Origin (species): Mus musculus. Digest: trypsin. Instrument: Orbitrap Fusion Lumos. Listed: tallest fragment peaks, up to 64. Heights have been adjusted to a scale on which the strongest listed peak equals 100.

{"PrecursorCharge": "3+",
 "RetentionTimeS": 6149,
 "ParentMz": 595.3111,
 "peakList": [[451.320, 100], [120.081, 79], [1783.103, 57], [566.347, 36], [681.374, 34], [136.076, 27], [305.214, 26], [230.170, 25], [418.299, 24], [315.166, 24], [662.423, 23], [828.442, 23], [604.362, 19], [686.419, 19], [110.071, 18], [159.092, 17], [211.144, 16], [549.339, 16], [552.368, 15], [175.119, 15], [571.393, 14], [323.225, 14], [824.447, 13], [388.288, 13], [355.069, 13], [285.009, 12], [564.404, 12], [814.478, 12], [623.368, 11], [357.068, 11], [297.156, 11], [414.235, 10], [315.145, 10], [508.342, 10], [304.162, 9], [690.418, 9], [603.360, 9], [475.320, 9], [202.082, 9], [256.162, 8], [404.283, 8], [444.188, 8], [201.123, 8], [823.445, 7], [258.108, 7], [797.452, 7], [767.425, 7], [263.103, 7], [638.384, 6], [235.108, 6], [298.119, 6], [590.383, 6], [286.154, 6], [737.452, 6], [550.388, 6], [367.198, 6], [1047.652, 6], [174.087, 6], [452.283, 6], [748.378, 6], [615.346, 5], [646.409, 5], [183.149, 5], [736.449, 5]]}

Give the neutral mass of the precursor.
Subtract 1.00728 from the m/z and multiply the result by 3: 1782.911 Da.

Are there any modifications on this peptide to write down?
Yes. Mods: a TMTpro tag on K12.

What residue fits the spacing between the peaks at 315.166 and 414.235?
The difference is 99.069, which corresponds to valine (V), residue mass 99.068.

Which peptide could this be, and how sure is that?
NSIVWQEVFDDK[TMTpro] [firm]

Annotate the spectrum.
451.320 is y1, 120.081 is immonium F, 566.347 is y2, 681.374 is y3, 305.214 is tag ion, 315.166 is b3, 828.442 is y4, 159.092 is immonium W, 297.156 is b3-H2O, 414.235 is b4, 202.082 is b2, 444.188 is internal WQE, 174.087 is a2

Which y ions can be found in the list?
y1, y2, y3 and y4.